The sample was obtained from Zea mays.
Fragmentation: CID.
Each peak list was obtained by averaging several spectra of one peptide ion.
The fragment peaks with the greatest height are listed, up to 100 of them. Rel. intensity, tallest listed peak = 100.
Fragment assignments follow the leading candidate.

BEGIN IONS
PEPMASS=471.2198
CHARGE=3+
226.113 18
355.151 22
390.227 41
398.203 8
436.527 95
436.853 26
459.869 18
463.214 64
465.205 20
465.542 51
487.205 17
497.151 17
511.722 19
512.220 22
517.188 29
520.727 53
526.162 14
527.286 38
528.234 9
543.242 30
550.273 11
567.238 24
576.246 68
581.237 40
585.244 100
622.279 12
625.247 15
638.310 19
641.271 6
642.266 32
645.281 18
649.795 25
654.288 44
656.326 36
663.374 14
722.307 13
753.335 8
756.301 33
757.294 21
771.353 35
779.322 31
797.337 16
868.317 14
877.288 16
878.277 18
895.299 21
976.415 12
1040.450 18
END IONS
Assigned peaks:
390.227  y3
527.286  y4
656.326  y5
771.353  y6
463.214  y8^2
1040.450  y9
520.727  y9^2
585.244  y10^2
487.205  b4
641.271  b6
756.301  b7
638.310  y5-H2O
753.335  y6-H2O
512.220  y9-NH3^2
576.246  y10-H2O^2
226.113  b2-NH3
355.151  b3-NH3
868.317  b8-NH3
465.205  precursor-H2O^3
465.542  precursor-NH3^3
497.151  internal DEHD
722.307  internal PDEHDK
757.294  b7 isotope
What it could be:
- NKEDGPDEHDKK [0.99]
Mods: none; Formula: C57H90N18O24; Calculated mass: 1410.6375 Da; Residues the ladder does not order: N1-K2, G5-P6, D10-K12